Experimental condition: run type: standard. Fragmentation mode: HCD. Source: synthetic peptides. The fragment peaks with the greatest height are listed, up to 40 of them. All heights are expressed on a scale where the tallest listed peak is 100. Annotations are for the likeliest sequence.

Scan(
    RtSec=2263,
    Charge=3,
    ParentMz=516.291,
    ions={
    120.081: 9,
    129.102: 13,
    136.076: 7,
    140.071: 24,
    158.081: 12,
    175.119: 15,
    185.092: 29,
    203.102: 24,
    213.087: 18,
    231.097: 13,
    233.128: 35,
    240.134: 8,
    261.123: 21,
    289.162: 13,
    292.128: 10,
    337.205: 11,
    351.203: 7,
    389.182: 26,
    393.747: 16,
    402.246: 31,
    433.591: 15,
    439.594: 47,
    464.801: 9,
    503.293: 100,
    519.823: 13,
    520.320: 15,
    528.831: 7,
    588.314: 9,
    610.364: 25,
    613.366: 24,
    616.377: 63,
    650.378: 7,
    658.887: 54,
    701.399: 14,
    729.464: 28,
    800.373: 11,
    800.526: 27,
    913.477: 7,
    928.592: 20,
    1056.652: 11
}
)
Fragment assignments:
175.12,y(1)+ +R
289.16,y(2)+ +N
402.25,y(3)+ +L
503.29,y(4)+ +T
616.38,y(5)+ +L
729.46,y(6)+ +L
928.59,y(8)+ +KA
464.80,y(8)++
1056.65,y(9)+ +Q
528.83,y(9)++
610.36,y(10)++ +Y
658.89,y(11)++ +P
439.59,y(11)+++
231.10,b(2)+ +ET
519.82,y(9)-H2O++
520.32,y(9)-NH3++
650.38,y(11)-NH3++
213.09,b(2)-H2O+
913.48,b(8)-H2O+
203.10,a(2)+
233.13,int(PY-CO)
261.12,int(PY)
292.13,int(YQ)
389.18,int(PYQ)
588.31,int(PYQKA)
701.40,int(PYQKAL)
136.08,Y immonium
Match: ETPYQKALLTLNR
Assignment confidence: near certain
Calculated monoisotopic mass: 1545.8515 Da | Explained intensity: 76% | Bond coverage: 10 of 12 | Order taken from the database: E1-T2, K6-A7